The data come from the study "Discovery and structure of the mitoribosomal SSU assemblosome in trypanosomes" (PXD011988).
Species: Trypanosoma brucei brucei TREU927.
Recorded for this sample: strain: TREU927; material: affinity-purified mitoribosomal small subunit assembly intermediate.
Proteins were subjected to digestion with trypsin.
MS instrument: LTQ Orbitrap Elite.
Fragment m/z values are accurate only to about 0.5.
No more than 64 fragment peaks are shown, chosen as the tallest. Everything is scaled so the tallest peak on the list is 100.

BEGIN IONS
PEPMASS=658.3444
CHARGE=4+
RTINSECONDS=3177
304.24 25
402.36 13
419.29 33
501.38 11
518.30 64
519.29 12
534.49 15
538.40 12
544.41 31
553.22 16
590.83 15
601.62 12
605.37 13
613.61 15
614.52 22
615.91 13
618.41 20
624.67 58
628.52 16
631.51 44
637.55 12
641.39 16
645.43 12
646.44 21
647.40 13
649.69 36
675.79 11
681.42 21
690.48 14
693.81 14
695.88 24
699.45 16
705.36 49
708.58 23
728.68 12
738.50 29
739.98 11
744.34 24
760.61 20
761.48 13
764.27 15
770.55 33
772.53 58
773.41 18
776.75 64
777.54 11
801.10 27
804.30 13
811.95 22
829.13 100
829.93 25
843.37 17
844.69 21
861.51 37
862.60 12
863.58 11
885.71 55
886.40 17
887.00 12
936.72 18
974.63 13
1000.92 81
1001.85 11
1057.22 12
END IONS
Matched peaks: 304.24 y2 +ER, 419.29 y3 +D, 518.30 y4 +V, 631.51 y5 +L, 974.63 y8 +LTE, 544.41 y9++ +L, 646.44 b6, 708.58 b13++, 772.53 b15++ +AG, 829.13 b16++ +L, 624.67 b18+++ +LT, 1000.92 b19++ +E, 1057.22 b20++ +L, 705.36 b20+++, 776.75 b22+++ +VD, 861.51 y7 or b9, 885.71 b17++ or y15++, 519.29 y4 M+1
Possible sequences: {"LKGPHISAGYYNNAGLLTELVDER": 0.99}
Precursor mass error: -0.6 ppm; Explained intensity: 50%; Protein: AMP-dependent synthetase/ligase domain-containing protein (Tb06.4M18.120, Q584V5); Location: 475-498; Species: Trypanosoma brucei; Observed mass: 2629.348 Da; Stretches of unproven order: L1-I6, S7-N13, A14-G15, L17-T18, E23-R24